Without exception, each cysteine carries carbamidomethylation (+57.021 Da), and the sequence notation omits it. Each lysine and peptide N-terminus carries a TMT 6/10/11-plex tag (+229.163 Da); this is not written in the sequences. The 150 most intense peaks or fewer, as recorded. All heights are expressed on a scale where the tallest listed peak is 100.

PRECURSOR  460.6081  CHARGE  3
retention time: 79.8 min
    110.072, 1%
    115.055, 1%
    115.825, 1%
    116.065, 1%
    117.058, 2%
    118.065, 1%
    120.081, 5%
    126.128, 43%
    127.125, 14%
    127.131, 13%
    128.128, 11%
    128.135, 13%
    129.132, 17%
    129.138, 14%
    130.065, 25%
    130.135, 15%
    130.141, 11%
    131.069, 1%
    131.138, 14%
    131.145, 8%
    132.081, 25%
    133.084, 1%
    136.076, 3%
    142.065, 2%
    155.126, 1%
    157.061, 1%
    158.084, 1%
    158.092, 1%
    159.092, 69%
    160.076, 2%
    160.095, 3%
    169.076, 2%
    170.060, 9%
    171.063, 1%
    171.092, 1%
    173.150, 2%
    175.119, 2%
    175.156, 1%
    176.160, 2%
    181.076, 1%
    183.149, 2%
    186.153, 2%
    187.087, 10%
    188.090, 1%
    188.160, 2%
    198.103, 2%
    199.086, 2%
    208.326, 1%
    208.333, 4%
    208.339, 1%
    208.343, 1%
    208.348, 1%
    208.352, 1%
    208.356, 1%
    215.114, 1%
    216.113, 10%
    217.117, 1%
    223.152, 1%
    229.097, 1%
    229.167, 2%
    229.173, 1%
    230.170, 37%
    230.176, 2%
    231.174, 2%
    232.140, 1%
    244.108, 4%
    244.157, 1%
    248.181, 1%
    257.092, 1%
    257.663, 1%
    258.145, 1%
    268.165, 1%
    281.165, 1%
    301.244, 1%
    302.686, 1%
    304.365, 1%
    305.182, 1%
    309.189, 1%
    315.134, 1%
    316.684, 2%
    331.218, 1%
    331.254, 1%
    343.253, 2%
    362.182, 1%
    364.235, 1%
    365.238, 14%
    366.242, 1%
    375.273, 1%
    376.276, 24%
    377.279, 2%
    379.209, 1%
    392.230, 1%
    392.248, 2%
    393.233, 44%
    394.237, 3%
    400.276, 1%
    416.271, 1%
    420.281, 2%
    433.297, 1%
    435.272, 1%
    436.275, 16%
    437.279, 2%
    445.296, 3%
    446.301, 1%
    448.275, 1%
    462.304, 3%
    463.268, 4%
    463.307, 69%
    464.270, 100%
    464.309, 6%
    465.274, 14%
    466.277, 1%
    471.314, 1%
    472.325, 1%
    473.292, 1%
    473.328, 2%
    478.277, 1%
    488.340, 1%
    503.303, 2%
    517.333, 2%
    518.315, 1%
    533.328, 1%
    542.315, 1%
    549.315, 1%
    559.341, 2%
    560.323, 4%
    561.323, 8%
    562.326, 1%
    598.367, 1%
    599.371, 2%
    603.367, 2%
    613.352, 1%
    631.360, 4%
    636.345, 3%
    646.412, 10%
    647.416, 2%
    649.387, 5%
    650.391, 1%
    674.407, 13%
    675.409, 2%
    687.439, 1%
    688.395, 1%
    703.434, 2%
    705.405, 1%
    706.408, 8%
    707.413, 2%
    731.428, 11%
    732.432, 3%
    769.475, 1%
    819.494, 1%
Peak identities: 126.128 (reporter ion), 127.125 (reporter ion), 127.131 (reporter ion), 128.128 (reporter ion), 128.135 (reporter ion), 129.132 (reporter ion), 129.138 (reporter ion), 130.135 (reporter ion), 130.141 (reporter ion), 131.138 (reporter ion), 131.145 (reporter ion), 136.076 (imm Y), 159.092 (imm W), 160.095 (imm W M+1), 216.113 (int. GW-CO), 217.117 (int. GW-CO M+1), 223.152 (y(2)-H2O^2), 230.170 (cleaved tag), 231.174 (cleaved tag M+1), 244.108 (int. GW), 268.165 (int. PLG), 316.684 (y(3)-NH3^2), 365.238 (a(1)), 366.242 (a(1) M+1), 376.276 (y(1)), 377.279 (y(1) M+1), 393.233 (b(1)), 394.237 (b(1) M+1), 436.275 (a(2)), 437.279 (a(2) M+1), 445.296 (y(2)-H2O), 446.301 (y(2)-H2O M+1), 463.307 (y(2)), 464.270 (b(2)), 464.309 (y(2) M+1), 465.274 (b(2) M+1), 466.277 (b(2) M+2), 533.328 (a(3)), 561.323 (b(3)), 562.326 (b(3) M+1), 646.412 (a(4)), 647.416 (a(4) M+1), 649.387 (y(3)), 650.391 (y(3) M+1), 674.407 (b(4)), 675.409 (b(4) M+1), 688.395 (y(4)-H2O), 703.434 (a(5)), 706.408 (y(4)), 707.413 (y(4) M+1), 731.428 (b(5)), 732.432 (b(5) M+1), 819.494 (y(5))
Leading candidate: YAPLGWSK
Est. probability: 99%
Competing matches: none found
Mods: only the fixed ones
Formula: C61[13C]8H104N12[15N]2O15
Monoisotopic mass: 1378.8015 Da
Mass error: +0.7 ppm
Bond coverage: 7 of 7
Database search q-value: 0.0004
Species: Homo sapiens

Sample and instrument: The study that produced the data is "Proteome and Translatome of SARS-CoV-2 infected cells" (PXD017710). Sample origin: Homo sapiens. Experimental condition: run type: fraction series; material: cells; fraction: 7. The protease used was trypsin. Measured on Q Exactive HF (HCD).